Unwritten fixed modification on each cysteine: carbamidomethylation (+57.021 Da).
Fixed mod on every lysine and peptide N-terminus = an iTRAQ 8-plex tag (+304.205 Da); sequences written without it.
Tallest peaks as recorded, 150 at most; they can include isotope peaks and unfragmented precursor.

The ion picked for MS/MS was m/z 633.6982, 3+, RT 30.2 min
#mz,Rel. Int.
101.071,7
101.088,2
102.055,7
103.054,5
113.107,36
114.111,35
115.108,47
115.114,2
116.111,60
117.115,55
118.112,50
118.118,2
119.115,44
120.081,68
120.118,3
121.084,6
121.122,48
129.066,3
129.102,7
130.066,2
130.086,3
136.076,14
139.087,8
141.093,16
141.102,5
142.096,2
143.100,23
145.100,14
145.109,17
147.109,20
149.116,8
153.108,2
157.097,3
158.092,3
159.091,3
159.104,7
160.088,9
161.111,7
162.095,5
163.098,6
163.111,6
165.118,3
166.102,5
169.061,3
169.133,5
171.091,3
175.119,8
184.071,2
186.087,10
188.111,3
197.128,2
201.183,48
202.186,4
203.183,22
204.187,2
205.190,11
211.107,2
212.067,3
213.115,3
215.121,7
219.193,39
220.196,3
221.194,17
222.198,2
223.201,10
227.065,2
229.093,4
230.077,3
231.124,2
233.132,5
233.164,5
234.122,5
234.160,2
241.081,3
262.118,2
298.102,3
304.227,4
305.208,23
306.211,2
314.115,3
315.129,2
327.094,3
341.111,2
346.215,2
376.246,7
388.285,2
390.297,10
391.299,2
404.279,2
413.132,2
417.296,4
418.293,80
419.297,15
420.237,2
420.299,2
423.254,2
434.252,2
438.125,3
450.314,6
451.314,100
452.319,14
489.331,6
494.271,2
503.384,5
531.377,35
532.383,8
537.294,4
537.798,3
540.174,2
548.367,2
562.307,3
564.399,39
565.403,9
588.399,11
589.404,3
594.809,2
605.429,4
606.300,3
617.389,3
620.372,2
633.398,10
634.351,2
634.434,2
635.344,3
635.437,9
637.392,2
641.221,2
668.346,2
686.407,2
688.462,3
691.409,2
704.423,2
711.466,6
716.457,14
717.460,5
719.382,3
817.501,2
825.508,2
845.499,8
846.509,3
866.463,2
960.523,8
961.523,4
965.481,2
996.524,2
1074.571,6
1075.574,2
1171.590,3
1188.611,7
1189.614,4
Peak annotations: y1 at 451.314, y2 at 564.399, y3 at 711.466, y4 at 825.508, b1 at 418.293, b2 at 531.377, b3 at 588.399, b4 at 716.457, b5 at 845.499, b6 at 960.523, b7 at 1074.571, b8 at 1188.611, b8-NH3 at 1171.590, a1 at 390.297, a2 at 503.384, a4 at 688.462, a5 at 817.501, internal GQE at 315.129, imm(Q) at 101.071, imm(E) at 102.055, cleaved tag at 305.208, reporter at 113.107, reporter at 114.111, reporter at 115.108, reporter at 115.114, reporter at 116.111, reporter at 117.115, reporter at 118.112, reporter at 118.118, reporter at 119.115, reporter at 120.118, reporter at 121.122, cleaved tag isotope at 306.211, a1 isotope at 391.299, b1 isotope at 419.297, b1 2nd isotope at 420.299, y1 isotope at 452.319, b2 isotope at 532.383, y2 isotope at 565.403, b3 isotope at 589.404, b4 isotope at 717.460, b5 isotope at 846.509, b6 isotope at 961.523, b7 isotope at 1075.574, b8 isotope at 1189.614
Candidate: LLGQEDNNFIK (confidence 0.99)
Mods: only the fixed ones
Formula: C71[13C]14H139N21[15N]2O25
Precursor mass error: +0.3 ppm
Explained intensity: 56%
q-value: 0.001
Organism: Microcystis aeruginosa
Precursor neutral mass: 1898.073 Da
Stretches of unproven order: none

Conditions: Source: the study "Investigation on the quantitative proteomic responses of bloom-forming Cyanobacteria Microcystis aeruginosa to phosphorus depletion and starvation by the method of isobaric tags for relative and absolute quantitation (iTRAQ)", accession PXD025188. In terms of species, the sample is from Microcystis aeruginosa. Sample conditions: strain: FACHB-905; material: cells; medium: BG-11 with varied phosphorus; time: 7 days; mixed conditions: phosphorus 5.4 mg/L (2 replicates), 0.054 mg/L (3 replicates), 0 mg/L (3 replicates); fraction: SCX fraction 6. Digestion: trypsin. Data were collected with HCD fragmentation on Q Exactive HF.